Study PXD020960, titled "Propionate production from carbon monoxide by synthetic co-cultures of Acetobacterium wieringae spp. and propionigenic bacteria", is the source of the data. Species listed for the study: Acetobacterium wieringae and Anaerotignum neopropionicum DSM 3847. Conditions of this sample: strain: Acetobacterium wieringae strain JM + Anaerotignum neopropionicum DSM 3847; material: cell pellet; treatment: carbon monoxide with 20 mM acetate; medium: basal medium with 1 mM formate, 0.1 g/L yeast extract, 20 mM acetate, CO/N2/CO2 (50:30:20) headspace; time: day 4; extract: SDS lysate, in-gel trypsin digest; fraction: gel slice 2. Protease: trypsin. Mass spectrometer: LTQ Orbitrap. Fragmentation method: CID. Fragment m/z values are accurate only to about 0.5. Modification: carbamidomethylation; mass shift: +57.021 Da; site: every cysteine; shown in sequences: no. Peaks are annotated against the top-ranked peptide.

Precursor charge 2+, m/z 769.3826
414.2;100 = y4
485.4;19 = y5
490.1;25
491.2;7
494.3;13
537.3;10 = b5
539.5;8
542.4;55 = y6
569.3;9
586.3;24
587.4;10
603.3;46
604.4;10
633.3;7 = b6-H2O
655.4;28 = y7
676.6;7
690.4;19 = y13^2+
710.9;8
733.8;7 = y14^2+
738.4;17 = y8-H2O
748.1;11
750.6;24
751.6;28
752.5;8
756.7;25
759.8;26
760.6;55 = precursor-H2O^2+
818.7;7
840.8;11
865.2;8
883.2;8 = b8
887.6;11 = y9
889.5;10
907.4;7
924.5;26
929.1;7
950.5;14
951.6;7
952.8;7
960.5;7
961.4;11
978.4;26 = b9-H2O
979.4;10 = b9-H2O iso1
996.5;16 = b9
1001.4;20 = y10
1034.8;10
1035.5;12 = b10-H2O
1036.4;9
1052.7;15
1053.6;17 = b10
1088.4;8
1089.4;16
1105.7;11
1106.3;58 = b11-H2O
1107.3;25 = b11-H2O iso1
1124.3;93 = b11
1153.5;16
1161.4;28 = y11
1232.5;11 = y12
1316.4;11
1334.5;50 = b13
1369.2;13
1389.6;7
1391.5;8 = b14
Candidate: ASFACNMTLGAPIGK
Probability: 99%
PTMs: only the fixed ones | Monoisotopic mass: 1536.7429 Da | Mass error: +5.1 ppm | Intensity explained: 57% | Backbone bonds with an ion: 12 of 14 | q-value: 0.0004 | Organism: Acetobacterium wieringae | Precursor neutral mass: 1536.751 Da | Order not fixed by the main ion series: M7-T8, P12-I13